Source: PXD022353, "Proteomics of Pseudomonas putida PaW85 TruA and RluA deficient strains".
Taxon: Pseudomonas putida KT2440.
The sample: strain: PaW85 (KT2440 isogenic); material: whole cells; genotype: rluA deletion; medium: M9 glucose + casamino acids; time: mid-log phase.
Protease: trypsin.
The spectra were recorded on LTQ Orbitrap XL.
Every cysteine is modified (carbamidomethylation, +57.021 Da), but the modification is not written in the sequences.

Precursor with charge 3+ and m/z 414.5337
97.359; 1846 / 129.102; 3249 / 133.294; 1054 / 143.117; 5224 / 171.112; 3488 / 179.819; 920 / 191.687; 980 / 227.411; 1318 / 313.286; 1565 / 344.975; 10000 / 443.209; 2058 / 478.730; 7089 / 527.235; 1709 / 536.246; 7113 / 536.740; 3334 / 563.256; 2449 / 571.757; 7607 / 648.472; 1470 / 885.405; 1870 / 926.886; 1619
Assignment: VADAGSGHDREK 0.90
Chemical formula: C49H80N18O20 | Calculated monoisotopic mass: 1240.5796 Da | Error: -0.3 ppm | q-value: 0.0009 | Organism: Pseudomonas putida | Measured neutral mass: 1240.579 Da | Order taken from the database: G5-K12
Fragment ions:
- y11^2+, 571.757
- y10^2+, 536.246
- y9^2+, 478.730
- a2, 143.117
- b2, 171.112
- y1-H2O, 129.102
- y11-NH3^2+, 563.256
- y8^2+, 443.209
- y8, 885.405
- y10-H2O^2+, 527.235